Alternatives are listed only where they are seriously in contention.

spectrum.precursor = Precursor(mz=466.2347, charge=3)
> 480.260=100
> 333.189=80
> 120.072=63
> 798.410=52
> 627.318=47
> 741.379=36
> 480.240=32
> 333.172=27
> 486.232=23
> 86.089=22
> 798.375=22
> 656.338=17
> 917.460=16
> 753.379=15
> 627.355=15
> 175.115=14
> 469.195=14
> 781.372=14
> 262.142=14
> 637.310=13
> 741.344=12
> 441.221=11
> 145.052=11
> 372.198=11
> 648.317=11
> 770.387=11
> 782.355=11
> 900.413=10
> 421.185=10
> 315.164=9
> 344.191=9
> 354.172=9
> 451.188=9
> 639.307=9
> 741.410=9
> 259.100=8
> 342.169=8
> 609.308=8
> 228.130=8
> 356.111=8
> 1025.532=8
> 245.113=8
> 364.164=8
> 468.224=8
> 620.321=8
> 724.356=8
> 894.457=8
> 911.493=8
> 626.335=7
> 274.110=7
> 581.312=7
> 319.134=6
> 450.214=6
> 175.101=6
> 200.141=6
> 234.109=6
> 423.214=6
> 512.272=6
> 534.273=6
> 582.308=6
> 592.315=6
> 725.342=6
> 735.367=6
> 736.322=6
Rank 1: GSGGLNLGNFFASR
P(correct): 99%
PTMs: none; Molecular formula: C61H93N19O19; Monoisotopic mass: 1395.6895 Da; Intensity explained: 47%; Bonds covered: 8 of 13; Species: Homo sapiens; Neutral mass: 1395.682 Da; Residues whose order the peaks leave open: G1-G4, A12-R14
Labelled peaks:
mz,ion
259.100,b4
333.189,y3
354.172,b5-H2O
468.224,b6-H2O
469.195,b6-NH3
480.260,y4
486.232,b6
581.312,b7-H2O
609.308,y5-H2O
627.318,y5
639.307,b8-NH3
656.338,b8
724.356,y6-NH3
741.379,y6
770.387,b9
781.372,y7-NH3
798.375,y7
894.457,y8-NH3
900.413,b10-NH3
917.460,b10
1025.532,y9

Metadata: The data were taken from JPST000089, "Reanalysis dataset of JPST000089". The sample was obtained from Homo sapiens. The peptides come from proteins digested with trypsin. Mass spectrometer: TripleTOF 5600.